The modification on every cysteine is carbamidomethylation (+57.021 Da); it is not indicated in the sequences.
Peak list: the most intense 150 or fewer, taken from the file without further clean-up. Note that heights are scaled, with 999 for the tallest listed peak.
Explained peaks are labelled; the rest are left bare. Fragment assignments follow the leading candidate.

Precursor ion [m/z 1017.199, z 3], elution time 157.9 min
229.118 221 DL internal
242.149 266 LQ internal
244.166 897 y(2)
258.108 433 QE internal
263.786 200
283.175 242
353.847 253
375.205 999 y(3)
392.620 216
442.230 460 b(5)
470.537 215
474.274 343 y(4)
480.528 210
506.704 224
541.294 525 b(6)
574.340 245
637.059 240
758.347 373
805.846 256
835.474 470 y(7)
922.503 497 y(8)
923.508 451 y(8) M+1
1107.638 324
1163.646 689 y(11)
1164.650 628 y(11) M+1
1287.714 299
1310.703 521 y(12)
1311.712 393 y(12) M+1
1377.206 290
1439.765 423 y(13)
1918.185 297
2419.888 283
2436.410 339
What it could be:
1) GLVDGVTEADLVEALQEFGAISYVVVMPK [90%]
PTMs: none; Formula: C138H221N31O44S; Intensity explained: 65%; Bonds covered: 10 of 28; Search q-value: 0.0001; From protein: Heterogeneous nuclear ribonucleoprotein L (HNRNPL, A0A671URG9); Residues: 44-72; Measured neutral mass: 3048.575 Da

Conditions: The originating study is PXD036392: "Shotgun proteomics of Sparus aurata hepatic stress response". The biological material was derived from Sparus aurata. Sample conditions: material: liver; trial: overcrowding; time: 54 days. Digested with trypsin. Spectrometer: Q Exactive.